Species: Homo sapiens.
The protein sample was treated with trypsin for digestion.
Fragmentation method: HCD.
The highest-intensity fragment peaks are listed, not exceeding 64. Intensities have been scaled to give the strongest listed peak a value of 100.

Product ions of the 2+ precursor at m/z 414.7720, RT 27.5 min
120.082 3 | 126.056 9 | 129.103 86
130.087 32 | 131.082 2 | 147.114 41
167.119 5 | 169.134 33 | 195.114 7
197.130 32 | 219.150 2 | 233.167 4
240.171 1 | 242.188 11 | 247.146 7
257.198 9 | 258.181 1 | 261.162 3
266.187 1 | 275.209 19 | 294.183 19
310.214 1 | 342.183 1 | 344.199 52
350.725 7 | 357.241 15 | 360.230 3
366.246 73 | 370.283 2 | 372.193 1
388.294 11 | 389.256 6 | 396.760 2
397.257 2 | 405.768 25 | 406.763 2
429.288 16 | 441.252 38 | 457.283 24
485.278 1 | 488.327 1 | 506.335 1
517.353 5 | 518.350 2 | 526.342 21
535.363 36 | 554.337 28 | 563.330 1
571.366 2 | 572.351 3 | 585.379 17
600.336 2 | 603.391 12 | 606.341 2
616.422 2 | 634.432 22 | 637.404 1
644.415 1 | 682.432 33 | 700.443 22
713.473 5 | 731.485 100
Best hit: PPVFLKK (very high)
Chemical formula: C42H69N9O8; Theoretical neutral mass: 827.5269 Da; Mass error: +3.1 ppm; Intensity explained: 87%; Bond coverage: 6 of 6; Observed mass: 827.529 Da
Assigned peaks:
* 120.08 = imm F
* 129.10 = y1-H2O
* 130.09 = y1-NH3
* 147.11 = y1
* 167.12 = a2
* 169.13 = int. PV-CO
* 195.11 = b2
* 197.13 = int. PV
* 219.15 = int. VF-CO
* 233.17 = int. FL-CO
* 242.19 = int. LK
* 247.15 = int. VF
* 257.20 = y2-H2O
* 258.18 = y2-NH3
* 261.16 = int. FL
* 266.19 = a3
* 275.21 = y2
* 294.18 = b3
* 344.20 = int. PVF
* 360.23 = int. VFL
* 366.25 = y6++
* 370.28 = y3-H2O
* 388.29 = y3
* 389.26 = int. FLK
* 405.77 = precursor-H2O++
* 441.25 = b4
* 457.28 = int. PVFL
* 488.33 = int. VFLK
* 517.35 = y4-H2O
* 526.34 = a5
* 535.36 = y4
* 554.34 = b5
* 585.38 = int. PVFLK
* 634.43 = y5
* 682.43 = b6
* 731.49 = y6